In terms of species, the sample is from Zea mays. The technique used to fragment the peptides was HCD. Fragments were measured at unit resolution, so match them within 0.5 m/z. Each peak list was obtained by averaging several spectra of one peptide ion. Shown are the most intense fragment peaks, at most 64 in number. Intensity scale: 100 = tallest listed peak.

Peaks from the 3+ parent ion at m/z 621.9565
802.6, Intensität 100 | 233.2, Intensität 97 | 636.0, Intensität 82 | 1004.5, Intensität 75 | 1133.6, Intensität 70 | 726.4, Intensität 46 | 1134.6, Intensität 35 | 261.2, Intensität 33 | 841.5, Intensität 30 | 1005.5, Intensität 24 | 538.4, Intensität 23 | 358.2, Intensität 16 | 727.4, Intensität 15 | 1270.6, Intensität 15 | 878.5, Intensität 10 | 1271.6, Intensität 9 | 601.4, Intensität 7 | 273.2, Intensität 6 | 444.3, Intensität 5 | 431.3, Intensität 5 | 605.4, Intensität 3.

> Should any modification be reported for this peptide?
None to report.

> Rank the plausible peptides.
FLLGYHEYDSTYAER [very high, 99%]

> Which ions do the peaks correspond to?
y4 (538.4), y6 (726.4), y7 (841.5), y8 (1004.5), y9 (1133.6), y10 (1270.6), y10++ (636.0), y13++ (802.6), b2 (261.2), b4 (431.3), y3-NH3 (358.2), a2 (233.2), y6 13C (727.4), y8 13C (1005.5), y9 13C (1134.6), y10 13C (1271.6)

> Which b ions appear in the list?
b2 and b4.

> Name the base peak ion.
The identity of the m/z 802.6 peak is y13++: the last 13 residues (LGYHEYDSTYAER), charge 2+.

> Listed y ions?
y4, y6, y7, y8, y9, y10 and y13.